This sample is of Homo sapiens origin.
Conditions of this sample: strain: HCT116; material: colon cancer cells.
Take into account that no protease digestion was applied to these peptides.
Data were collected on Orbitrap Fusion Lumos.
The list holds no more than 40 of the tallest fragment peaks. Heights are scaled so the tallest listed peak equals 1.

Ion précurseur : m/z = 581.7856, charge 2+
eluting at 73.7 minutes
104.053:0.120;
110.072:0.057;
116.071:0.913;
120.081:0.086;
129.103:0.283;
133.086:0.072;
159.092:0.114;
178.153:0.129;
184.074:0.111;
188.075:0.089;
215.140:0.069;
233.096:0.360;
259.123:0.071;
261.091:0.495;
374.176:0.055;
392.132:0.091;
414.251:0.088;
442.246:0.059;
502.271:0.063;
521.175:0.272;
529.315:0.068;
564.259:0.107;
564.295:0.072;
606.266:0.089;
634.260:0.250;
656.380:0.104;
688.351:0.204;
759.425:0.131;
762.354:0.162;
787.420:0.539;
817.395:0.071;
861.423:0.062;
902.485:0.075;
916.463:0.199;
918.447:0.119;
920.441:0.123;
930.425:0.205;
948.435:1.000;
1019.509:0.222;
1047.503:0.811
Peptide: MEMEIKWVP
Estimated confidence: confident
Modified residues: none
Molecular formula: C53H83N11O14S2
Monoisotopic mass: 1161.5562 Da
Explained intensity: 69%
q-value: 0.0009
Observed mass: 1161.557 Da
Peak assignments: b7 (948.435), y1 (116.071), b8 (1047.503), b2 (261.091), a2 (233.096), b4 (521.175), b5 (634.260), a8 (1019.509), b7-H2O (930.425), b6 (762.354), a7 (920.441), imm M (104.053), imm W (159.092), b3 (392.132), a5 (606.266), int. KWV (414.251), y7 (902.485), y2 (215.140), y4 (529.315), int. MEIK (502.271), int. MEI (374.176)